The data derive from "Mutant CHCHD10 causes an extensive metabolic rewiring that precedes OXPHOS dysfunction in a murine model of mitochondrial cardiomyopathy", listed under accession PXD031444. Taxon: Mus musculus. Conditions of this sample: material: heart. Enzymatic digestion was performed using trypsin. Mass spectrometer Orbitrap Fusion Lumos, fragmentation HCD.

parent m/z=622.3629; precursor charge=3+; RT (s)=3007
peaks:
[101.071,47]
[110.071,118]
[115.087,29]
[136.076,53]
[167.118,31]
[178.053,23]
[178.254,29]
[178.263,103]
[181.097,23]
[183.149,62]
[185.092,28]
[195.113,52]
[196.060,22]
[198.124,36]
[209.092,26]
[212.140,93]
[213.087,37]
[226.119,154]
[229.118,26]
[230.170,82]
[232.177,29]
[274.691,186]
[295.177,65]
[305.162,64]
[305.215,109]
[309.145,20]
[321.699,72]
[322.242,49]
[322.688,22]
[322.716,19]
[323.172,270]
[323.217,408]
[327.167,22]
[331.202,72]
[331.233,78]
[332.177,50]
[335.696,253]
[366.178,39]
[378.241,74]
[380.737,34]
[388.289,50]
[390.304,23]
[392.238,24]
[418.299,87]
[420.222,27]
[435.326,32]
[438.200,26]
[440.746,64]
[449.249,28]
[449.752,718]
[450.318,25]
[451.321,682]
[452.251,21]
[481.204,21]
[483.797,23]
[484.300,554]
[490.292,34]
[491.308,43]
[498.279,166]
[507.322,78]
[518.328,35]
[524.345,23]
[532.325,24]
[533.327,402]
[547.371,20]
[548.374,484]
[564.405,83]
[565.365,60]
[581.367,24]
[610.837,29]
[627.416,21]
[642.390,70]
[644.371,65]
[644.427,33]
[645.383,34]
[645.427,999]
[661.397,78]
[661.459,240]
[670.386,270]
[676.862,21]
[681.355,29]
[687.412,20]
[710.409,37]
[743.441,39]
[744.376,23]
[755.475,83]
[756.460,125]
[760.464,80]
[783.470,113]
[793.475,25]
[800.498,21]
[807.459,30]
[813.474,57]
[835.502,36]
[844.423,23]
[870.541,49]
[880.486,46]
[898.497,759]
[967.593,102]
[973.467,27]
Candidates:
- (tmtpro)-LDHLDPPQPPK(tmtpro) (99%)
Calculated mass: 1864.0704 Da; Precursor mass error: -1.9 ppm; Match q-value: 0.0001; Protein: Protein-cysteine N-palmitoyltransferase HHAT-like protein (Hhatl, Q9D1G3); Residues: 315-325; Precursor neutral mass: 1864.067 Da; Order not shown by the fragments: P7-Q8
What each peak is:
mz,ion
101.07,immonium Q
110.07,immonium H
167.12,int(PP-CO)
185.09,int(DP-CO)
195.11,int(PP)
198.12,int(PQ-CO)
213.09,int(DP)
226.12,int(PQ)
229.12,int(LD)
274.69,y2++
305.22,intact tag
323.17,int(PPQ)
323.22,y3++
335.70,b3++
366.18,int(DHL)
390.30,a1
392.24,b4++
418.30,b1
420.22,int(PPQP)
438.20,int(DPPQ)
440.75,b5-H2O++
449.75,b5++
451.32,y1
481.20,int(DHLD)
484.30,y6++
498.28,b6++
533.33,b2
548.37,y2
610.84,b8++
627.42,y3-H2O
642.39,a3
645.43,y3
670.39,b3
755.48,y4-H2O
756.46,y4-NH3
783.47,b4
870.54,y5
880.49,b5-H2O
898.50,b5
967.59,y6